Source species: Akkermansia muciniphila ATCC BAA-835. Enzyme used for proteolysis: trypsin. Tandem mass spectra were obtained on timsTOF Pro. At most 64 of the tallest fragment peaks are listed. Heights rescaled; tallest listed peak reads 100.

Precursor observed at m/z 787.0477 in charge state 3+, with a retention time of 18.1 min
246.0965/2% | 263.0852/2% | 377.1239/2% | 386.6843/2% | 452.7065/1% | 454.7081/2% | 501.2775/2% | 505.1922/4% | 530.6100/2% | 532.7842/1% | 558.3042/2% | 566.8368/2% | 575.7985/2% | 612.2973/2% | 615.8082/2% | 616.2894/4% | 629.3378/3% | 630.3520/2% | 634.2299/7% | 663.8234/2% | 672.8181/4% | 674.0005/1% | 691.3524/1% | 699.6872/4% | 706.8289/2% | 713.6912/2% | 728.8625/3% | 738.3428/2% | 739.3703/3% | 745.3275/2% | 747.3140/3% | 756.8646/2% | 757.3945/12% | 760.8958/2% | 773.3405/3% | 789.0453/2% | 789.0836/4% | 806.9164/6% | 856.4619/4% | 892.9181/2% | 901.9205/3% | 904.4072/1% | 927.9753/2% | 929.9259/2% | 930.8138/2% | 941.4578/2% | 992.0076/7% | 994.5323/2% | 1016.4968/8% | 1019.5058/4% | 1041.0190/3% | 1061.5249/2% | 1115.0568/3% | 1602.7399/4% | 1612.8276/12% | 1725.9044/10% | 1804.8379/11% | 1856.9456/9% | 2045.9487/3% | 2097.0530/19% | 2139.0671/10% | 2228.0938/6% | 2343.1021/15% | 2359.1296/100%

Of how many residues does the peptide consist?
The peptide is 20 residues long.

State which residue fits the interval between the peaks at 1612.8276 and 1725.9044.
Gap: 113.0768 | Match: leucine or isoleucine (L/I) | Residue mass: 113.0841

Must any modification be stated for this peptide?
Yes; carbamidomethylation on C12.

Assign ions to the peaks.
[(501.28, "y4"), (558.30, "y5 +G"), (629.34, "y6 +A"), (757.39, "y7 +Q"), (856.46, "y8 +V"), (1016.50, "y9 +C(+57.02)"), (615.81, "y11²⁺ +TL"), (728.86, "y13²⁺ +PE"), (1612.83, "y14 +R"), (806.92, "y14²⁺"), (1725.90, "y15 +L"), (927.98, "y16²⁺ +E"), (992.01, "y17²⁺ +Q"), (2097.05, "y18 +N"), (699.69, "y18³⁺"), (2228.09, "y19 +M"), (263.09, "b2 +MM"), (377.12, "b3 +N"), (505.19, "b4 +Q"), (634.23, "b5 +E"), (747.31, "b6 +L"), (1602.74, "b13"), (929.93, "b16²⁺ +QAG"), (892.92, "b15-NH3²⁺"), (2359.13, "precursor")]

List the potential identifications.
#1 MMNQELRPETLC(+57.02)VQAGWAPK [99%]